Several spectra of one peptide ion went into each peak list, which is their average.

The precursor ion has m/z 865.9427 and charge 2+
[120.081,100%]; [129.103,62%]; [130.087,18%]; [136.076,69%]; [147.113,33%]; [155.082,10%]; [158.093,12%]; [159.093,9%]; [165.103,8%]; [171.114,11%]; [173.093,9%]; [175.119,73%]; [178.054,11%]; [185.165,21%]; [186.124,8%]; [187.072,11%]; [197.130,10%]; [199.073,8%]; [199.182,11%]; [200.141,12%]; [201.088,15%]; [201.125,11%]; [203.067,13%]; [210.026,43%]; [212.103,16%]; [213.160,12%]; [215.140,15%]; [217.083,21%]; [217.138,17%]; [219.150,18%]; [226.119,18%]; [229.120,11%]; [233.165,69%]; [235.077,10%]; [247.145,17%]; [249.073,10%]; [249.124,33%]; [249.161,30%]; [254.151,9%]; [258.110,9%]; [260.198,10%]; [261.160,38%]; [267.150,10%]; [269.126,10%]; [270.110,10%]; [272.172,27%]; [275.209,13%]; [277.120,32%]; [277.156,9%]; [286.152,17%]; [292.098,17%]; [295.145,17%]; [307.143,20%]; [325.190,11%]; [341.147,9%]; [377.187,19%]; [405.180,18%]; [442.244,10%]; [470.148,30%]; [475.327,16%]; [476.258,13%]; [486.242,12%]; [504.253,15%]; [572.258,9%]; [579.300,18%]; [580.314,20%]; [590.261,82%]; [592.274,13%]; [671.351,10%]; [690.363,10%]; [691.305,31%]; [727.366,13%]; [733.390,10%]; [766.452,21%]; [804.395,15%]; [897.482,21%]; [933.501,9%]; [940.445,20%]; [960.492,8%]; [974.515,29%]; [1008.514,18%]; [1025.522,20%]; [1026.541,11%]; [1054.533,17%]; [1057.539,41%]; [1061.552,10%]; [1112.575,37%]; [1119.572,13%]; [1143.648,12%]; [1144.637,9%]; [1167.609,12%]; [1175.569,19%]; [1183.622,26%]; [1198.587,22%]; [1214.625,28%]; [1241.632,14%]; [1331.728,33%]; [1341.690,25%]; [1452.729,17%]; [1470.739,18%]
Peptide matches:
#1 LFEGTASQMYQSLKK 99%
Modified residues: none | Chemical formula: C77H123N19O24S | Residues the ladder does not order: L1-F2, G4-T5, S7-Q8, Y10-Q11, S12-L13
Matched peaks: immonium F (120.081); immonium Y (136.076); a2 (233.165); y1-H2O (129.103); b2 (261.160); y9 (1112.575); y1 (147.113); y10 (1183.622); y12 (1341.690); y7 (897.482); y6 (766.452); y13 (1470.739); y1-NH3 (130.087); y8-NH3 (1008.514); y13-H2O (1452.729); y4 (475.327); y13-NH3²⁺ (727.366); y2 (275.209); y12²⁺ (671.351)

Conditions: In terms of species, the sample is from Escherichia coli. Fragmentation | HCD.